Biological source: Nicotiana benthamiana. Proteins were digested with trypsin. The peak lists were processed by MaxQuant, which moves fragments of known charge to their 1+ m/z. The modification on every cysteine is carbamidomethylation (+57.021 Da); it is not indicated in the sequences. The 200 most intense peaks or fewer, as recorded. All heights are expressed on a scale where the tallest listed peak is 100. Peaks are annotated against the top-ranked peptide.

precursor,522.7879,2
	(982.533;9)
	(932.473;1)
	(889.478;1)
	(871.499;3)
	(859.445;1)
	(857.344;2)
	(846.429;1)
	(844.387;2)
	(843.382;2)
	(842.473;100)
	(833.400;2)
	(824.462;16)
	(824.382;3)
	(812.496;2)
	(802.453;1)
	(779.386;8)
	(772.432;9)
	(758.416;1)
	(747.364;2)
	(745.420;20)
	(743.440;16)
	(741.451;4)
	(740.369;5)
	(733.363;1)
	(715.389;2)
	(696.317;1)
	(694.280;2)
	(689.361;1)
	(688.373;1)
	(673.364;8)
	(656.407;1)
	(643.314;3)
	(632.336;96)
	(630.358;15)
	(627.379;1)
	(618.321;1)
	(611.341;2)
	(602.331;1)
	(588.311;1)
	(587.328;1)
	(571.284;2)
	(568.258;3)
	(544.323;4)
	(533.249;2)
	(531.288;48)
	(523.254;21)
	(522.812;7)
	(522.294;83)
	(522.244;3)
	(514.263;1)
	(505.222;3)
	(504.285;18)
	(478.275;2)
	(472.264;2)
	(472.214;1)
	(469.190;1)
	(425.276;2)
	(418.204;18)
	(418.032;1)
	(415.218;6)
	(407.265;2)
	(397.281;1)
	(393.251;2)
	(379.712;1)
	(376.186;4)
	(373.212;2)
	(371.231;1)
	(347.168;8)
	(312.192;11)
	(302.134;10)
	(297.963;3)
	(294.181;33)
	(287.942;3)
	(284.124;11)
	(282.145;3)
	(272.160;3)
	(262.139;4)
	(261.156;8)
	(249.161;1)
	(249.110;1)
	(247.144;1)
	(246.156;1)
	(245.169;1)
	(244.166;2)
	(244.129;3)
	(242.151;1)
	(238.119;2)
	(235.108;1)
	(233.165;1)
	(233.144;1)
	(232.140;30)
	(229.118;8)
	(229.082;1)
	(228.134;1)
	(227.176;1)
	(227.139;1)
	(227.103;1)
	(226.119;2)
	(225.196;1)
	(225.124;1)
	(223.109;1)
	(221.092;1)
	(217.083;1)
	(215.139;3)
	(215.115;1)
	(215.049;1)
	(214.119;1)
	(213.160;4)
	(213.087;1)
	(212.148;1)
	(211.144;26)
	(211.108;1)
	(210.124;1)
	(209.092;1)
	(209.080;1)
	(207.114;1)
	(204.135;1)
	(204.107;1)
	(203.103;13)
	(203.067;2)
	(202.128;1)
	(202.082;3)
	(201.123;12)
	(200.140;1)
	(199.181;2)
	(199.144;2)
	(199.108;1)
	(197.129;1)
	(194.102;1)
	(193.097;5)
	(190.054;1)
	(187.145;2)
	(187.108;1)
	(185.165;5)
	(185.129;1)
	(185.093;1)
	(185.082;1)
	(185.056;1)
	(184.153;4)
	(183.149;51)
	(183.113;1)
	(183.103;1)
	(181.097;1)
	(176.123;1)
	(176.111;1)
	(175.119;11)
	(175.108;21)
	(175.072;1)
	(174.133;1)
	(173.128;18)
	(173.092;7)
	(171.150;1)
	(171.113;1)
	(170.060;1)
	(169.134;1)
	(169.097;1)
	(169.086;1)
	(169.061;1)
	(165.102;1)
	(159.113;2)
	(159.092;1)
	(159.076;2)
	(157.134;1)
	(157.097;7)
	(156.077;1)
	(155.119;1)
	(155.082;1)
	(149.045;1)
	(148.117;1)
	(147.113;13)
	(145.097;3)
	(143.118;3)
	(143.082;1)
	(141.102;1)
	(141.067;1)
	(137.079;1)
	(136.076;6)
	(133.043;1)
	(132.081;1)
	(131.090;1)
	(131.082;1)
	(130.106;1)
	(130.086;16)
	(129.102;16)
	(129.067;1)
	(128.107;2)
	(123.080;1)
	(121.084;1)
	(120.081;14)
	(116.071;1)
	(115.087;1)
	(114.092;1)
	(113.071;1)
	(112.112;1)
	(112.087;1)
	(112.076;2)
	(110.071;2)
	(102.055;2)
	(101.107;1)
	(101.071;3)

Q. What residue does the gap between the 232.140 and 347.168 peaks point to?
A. Spacing 115.028 -> asparagine (N) with deamidation, residue mass 115.027.

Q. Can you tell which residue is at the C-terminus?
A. Arginine, R.

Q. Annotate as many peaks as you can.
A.
- y1 +R, 175.119
- y2 +G, 232.140
- y3 +N[+0.9840], 347.168
- y4 +A, 418.204
- y5 +I, 531.288
- y6 +T, 632.336
- y7 +I, 745.420
- y7(2+), 373.212
- y8 +P, 842.473
- y9(2+) +T, 472.264
- b2 +TT, 203.103
- y2-17, 215.115
- y5-17, 514.263
- y8-18, 824.462
- b2-18, 185.093
- b3-18, 282.145
- a2, 175.108
- a3, 272.160
- int. IA-28, 157.134
- int. TP-28, 171.113
- int. TP-18, 181.097
- int. PI-28, 183.149
- int. IA, 185.129
- int. IT-28, 187.145
- int. IT-18, 197.129
- int. TP, 199.108
- int. PI, 211.144
- int. IT, 215.139
- int. TPI-18, 294.181
- int. TPI, 312.192
- int. PITI, 425.276
- int. PITIAN[+0.9840], 611.341
- R-17 immonium, 112.087
- a2 iso1, 176.111
- y1 iso1, 176.123
- int. PI-28 iso1, 184.153
- b2 iso1, 204.107
- int. PI iso1, 212.148
- y2 iso1, 233.144

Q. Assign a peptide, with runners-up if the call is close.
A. TTPITIAN[+0.9840]GR
Estimated confidence: 99%

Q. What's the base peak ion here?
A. For m/z 842.473, the assignment is y8: the last 8 residues (PITIANGR), charge 1+.